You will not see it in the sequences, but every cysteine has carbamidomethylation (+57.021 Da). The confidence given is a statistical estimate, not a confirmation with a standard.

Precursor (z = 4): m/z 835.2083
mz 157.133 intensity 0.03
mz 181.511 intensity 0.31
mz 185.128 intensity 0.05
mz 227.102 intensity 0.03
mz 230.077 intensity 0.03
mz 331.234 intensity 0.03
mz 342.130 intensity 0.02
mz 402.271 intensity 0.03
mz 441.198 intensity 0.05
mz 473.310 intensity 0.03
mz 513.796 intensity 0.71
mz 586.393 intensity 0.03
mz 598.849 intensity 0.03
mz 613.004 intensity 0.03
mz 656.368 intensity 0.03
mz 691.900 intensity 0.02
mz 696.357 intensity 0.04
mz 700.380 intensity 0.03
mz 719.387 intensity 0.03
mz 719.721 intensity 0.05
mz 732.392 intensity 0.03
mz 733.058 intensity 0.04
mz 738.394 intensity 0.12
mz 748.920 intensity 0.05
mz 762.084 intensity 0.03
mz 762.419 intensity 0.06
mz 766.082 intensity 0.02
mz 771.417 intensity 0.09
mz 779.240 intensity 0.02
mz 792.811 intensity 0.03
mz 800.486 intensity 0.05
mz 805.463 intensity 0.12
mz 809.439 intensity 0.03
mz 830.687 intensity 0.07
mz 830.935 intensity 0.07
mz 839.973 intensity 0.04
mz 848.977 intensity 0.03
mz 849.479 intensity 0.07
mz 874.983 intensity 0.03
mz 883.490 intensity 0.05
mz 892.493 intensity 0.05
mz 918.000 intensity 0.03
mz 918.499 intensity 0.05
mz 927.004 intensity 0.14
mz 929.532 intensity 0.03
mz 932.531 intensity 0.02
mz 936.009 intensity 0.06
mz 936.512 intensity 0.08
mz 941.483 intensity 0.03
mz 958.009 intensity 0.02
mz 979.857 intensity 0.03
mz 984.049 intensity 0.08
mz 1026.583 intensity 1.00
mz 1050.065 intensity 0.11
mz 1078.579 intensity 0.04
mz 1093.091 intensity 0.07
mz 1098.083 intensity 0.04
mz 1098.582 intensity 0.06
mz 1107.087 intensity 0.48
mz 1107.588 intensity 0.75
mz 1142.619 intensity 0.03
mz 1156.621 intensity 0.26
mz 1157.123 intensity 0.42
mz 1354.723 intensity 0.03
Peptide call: ALLGSPRPVPAHVSGGLSSSLDGGVPEDVLAALAK 99%
Intensity explained: 80%
Backbone bonds with an ion: 19 of 34
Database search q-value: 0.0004
Stretches of unproven order: A1-L2, L3-H12, V13-S14, D28-V29, L33-K35
Ion assignments:
mz 157.133 intensity 0.03 ion a2
mz 181.511 intensity 0.31 ion ?
mz 185.128 intensity 0.05 ion b2
mz 227.102 intensity 0.03 ion int(PE)
mz 230.077 intensity 0.03 ion int(DGG)
mz 331.234 intensity 0.03 ion y3
mz 342.130 intensity 0.02 ion int(PED)
mz 402.271 intensity 0.03 ion y4
mz 441.198 intensity 0.05 ion int(VPED)
mz 473.310 intensity 0.03 ion y5
mz 513.796 intensity 0.71 ion y10^2
mz 586.393 intensity 0.03 ion y6
mz 598.849 intensity 0.03 ion b12^2
mz 613.004 intensity 0.03 ion ?
mz 656.368 intensity 0.03 ion ?
mz 691.900 intensity 0.02 ion b14^2
mz 696.357 intensity 0.04 ion ?
mz 700.380 intensity 0.03 ion b22^3
mz 719.387 intensity 0.03 ion b23^3
mz 719.721 intensity 0.05 ion b23^3 13C
mz 732.392 intensity 0.03 ion ?
mz 733.058 intensity 0.04 ion ?
mz 738.394 intensity 0.12 ion b24^3
mz 748.920 intensity 0.05 ion b16^2
mz 762.084 intensity 0.03 ion ?
mz 762.419 intensity 0.06 ion ?
mz 766.082 intensity 0.02 ion ?
mz 771.417 intensity 0.09 ion b25^3
mz 779.240 intensity 0.02 ion ?
mz 792.811 intensity 0.03 ion ?
mz 800.486 intensity 0.05 ion y8
mz 805.463 intensity 0.12 ion b17^2
mz 809.439 intensity 0.03 ion ?
mz 830.687 intensity 0.07 ion ?
mz 830.935 intensity 0.07 ion ?
mz 839.973 intensity 0.04 ion b18-H2O^2
mz 848.977 intensity 0.03 ion b18^2
mz 849.479 intensity 0.07 ion ?
mz 874.983 intensity 0.03 ion ?
mz 883.490 intensity 0.05 ion b19-H2O^2
mz 892.493 intensity 0.05 ion b19^2
mz 918.000 intensity 0.03 ion ?
mz 918.499 intensity 0.05 ion ?
mz 927.004 intensity 0.14 ion b20-H2O^2
mz 929.532 intensity 0.03 ion y9
mz 932.531 intensity 0.02 ion ?
mz 936.009 intensity 0.06 ion b20^2
mz 936.512 intensity 0.08 ion b20^2 13C
mz 941.483 intensity 0.03 ion ?
mz 958.009 intensity 0.02 ion ?
mz 979.857 intensity 0.03 ion ?
mz 984.049 intensity 0.08 ion ?
mz 1026.583 intensity 1.00 ion y10
mz 1050.065 intensity 0.11 ion b22^2
mz 1078.579 intensity 0.04 ion b23^2
mz 1093.091 intensity 0.07 ion ?
mz 1098.083 intensity 0.04 ion b24-H2O^2
mz 1098.582 intensity 0.06 ion b24-NH3^2
mz 1107.087 intensity 0.48 ion b24^2
mz 1107.588 intensity 0.75 ion b24^2 13C
mz 1142.619 intensity 0.03 ion ?
mz 1156.621 intensity 0.26 ion b25^2
mz 1157.123 intensity 0.42 ion b25^2 13C
mz 1354.723 intensity 0.03 ion y14

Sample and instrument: Sample: Chlamydomonas reinhardtii. Deciliated cilia cross-linked in situ with 1 mM DSSO, acetone precipitated, reduced, alkylated, digested with trypsin/LysC, C18 desalted, fractionated by Superdex 30 size exclusion chromatography; Orbitrap Eclipse LC-MS with FAIMS at several compensation voltages. Sample conditions: strain: CC-4422 (dhc1b-3, mt+); genotype: dhc1b-3 temperature-sensitive dynein-2 heavy chain mutant; material: cilia; treatment: 34 °C for 10 hours, in situ DSSO cross-linking; medium: Tris-acetate-phosphate (TAP); extract: DSSO cross-linked peptides, size exclusion chromatography fraction; fraction: SEC A4. The proteins underwent trypsin digestion. MS/MS acquired on Orbitrap Eclipse.